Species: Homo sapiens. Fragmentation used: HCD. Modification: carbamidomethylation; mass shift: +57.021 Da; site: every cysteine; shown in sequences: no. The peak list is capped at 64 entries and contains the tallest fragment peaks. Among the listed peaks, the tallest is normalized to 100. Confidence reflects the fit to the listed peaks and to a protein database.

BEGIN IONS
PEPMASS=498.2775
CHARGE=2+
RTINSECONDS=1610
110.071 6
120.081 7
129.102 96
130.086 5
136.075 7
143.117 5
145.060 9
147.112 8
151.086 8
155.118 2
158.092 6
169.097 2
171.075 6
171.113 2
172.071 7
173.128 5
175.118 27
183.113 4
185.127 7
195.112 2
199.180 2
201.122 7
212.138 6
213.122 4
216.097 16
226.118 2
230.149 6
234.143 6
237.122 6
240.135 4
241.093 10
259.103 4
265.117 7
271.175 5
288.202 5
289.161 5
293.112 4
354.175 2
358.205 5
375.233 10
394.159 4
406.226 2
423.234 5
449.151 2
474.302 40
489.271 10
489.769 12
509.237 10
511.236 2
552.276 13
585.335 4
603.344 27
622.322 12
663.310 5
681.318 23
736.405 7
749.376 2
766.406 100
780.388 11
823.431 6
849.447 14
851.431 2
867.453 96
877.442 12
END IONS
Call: KTYEVSLR 99%
Mods: none | Elemental formula: C44H74N12O14 | Mass error: -4.3 ppm | Share of listed intensity explained: 56% | Bonds covered: 7 of 7 | Protein match: DNA damage-binding protein 1 (DDB1, Q16531) | Residues whose order the peaks leave open: none
Assignments: 136.075 [immonium Y]; 158.092 [y1-17]; 173.128 [internal SL-28]; 175.118 [y1]; 183.113 [internal SL-18]; 201.122 [internal SL]; 212.138 [b2-18]; 213.122 [b2-17]; 230.149 [b2]; 237.122 [internal TY-28]; 265.117 [internal TY]; 271.175 [y2-17]; 288.202 [y2]; 293.112 [internal YE]; 358.205 [y3-17]; 375.233 [y3]; 394.159 [internal TYE]; 474.302 [y4]; 489.271 [parent-18^2+]; 489.769 [parent-17^2+]; 585.335 [y5-18]; 603.344 [y5]; 749.376 [y6-17]; 766.406 [y6]; 849.447 [y7-18]; 867.453 [y7]